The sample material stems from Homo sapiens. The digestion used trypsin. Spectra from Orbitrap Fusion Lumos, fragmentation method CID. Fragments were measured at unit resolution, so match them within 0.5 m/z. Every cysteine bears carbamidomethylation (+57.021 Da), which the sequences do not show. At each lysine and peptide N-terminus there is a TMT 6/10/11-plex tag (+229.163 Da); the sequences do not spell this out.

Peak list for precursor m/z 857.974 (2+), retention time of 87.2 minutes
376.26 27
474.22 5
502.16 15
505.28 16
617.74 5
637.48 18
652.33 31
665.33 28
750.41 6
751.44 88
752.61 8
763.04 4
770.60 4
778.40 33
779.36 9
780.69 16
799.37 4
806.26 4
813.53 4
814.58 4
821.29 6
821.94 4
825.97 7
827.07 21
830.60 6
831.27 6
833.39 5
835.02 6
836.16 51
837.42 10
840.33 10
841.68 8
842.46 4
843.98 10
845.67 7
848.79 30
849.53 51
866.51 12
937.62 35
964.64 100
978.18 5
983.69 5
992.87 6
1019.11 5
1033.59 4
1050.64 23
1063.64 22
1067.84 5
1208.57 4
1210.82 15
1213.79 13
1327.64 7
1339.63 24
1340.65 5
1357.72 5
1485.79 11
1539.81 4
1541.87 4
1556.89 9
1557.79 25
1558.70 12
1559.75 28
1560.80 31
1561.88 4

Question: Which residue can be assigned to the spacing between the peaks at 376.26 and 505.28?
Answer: The gap is 129.02, which matches glutamate (E), residue mass 129.04.

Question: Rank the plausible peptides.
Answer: GTNYLADVFEK 0.99

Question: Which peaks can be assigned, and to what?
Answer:
b7 964.64
y4 751.44
y6 937.62
b5 778.40
y3 652.33
parent-H2O^2 848.79
b4 665.33
y1 376.26
b10 1339.63
y7 1050.64
b8 1063.64
a4 637.48
y2 505.28
b9 1210.82
b3 502.16
y8 1213.79
y5 866.51
b5 13C 779.36
y4 13C 752.61
y9 1327.64
a5 750.41
b10 13C 1340.65
a3 474.22
y7-NH3 1033.59

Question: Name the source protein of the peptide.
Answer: Protein S100-A7 (S100A7, P31151), residues 51 to 61.